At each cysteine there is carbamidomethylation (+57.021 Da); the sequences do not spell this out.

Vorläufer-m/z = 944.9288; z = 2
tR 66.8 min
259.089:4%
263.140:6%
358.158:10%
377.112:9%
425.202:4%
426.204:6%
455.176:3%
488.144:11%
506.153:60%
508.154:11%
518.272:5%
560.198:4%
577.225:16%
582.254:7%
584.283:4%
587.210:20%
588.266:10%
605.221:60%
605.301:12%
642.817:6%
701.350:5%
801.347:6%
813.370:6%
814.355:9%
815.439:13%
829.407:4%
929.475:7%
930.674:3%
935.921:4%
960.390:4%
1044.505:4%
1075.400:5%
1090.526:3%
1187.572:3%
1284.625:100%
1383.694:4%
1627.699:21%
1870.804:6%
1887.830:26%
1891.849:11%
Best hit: SCEEVPVCVQLYDYK
Estimated confidence: very strong
Bonds covered: 9 of 14
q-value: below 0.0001
Precursor neutral mass: 1887.843 Da
Stretches of unproven order: S1-E3, C8-V9, D13-K15
Labelled peaks: 358.158 EEV internal, 377.112 b3, 425.202 y3, 488.144 b4-H2O, 506.153 b4, 577.225 a5, 584.283 PVCVQ internal, 587.210 b5-H2O, 588.266 y4, 605.221 b5, 642.817 y10++, 701.350 y5, 801.347 b7, 829.407 y6, 935.921 precursor-H2O++, 1187.572 y9, 1284.625 y10, 1383.694 y11
Likely interfering peptide: VYYSSDMNDPLSGWQK, charge 2, m/z 945.43; its peaks: 263.140 b2, 426.204 b3, 518.272 y4, 605.301 y5, 815.439 y7, 1044.505 y9, 1075.400 b9, 1627.699 y14

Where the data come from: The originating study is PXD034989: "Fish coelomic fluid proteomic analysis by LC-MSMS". Proteins were digested with trypsin. Spectra were acquired on timsTOF Pro.